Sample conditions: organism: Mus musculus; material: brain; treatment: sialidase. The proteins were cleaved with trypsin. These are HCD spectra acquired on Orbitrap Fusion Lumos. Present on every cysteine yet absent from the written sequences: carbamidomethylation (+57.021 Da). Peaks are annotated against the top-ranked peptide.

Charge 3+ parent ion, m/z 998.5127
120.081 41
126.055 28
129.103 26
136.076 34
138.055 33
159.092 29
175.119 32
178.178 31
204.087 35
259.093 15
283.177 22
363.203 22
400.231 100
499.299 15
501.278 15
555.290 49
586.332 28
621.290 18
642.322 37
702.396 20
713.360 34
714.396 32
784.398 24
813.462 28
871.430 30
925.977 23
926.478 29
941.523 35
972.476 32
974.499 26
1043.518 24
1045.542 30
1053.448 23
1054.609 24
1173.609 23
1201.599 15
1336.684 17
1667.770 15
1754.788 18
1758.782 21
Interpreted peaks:
175.12 → y(1)+
400.23 → y(4)+
499.30 → y(5)+
586.33 → y(6)+
714.40 → y(7)+
813.46 → y(8)+
941.52 → y(9)+
1054.61 → y(10)+
925.98 → y(17)++
974.50 → y(18)++
713.36 → y(13)-NH3++
621.29 → int PPPVDD
159.09 → imm W
926.48 → y(17)++ 13C
Potential peptides:
#1 INTTTVSTPMPPPVDDSWLQVQSVPAGR - 0.90
Mods: none; Elemental formula: C131H209N35O43S; Calculated mass: 2992.4964 Da; Precursor error: +6.6 ppm; Share of listed intensity explained: 40%; Backbone bonds with an ion: 10 of 27; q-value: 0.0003; Termini: one end was not made by the enzyme